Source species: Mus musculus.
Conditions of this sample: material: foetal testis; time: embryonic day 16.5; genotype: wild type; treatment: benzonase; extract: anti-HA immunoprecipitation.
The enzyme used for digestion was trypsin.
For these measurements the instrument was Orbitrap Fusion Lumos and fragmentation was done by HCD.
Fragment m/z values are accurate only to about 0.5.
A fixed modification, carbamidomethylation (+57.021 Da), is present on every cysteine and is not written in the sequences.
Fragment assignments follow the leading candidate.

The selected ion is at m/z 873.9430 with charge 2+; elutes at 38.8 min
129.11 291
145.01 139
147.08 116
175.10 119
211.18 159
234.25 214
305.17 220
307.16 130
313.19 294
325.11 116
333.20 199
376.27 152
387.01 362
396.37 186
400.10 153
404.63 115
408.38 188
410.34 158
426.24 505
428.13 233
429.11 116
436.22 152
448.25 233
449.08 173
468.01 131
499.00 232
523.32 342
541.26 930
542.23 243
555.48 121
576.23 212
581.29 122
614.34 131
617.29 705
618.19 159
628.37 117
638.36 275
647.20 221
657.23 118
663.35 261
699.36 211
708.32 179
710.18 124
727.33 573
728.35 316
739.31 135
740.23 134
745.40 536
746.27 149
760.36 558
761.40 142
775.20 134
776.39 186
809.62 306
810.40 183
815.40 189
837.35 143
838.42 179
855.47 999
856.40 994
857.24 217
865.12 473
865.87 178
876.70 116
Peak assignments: y1 at 147.08, y2 at 234.25, y3 at 305.17, y4 at 436.22, y6 at 638.36, y8 at 838.42, b5 at 581.29, y1-H2O at 129.11, b3-NH3 at 313.19, b4-H2O at 426.24, y7 or b7 at 739.31, precursor-H2O++ at 865.12
Proposed peptide: KSNNHASAVVTTTMASK (99%)
Modifications: none
Formula: C71H123N23O26S
Theoretical neutral mass: 1745.8730 Da
Mass error: -0.9 ppm
Share of listed intensity explained: 18%
Bond coverage: 7 of 16
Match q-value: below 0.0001
Protein's organism: Mus musculus
Residues the ladder does not order: K1-H5, A6-V9, V10-T11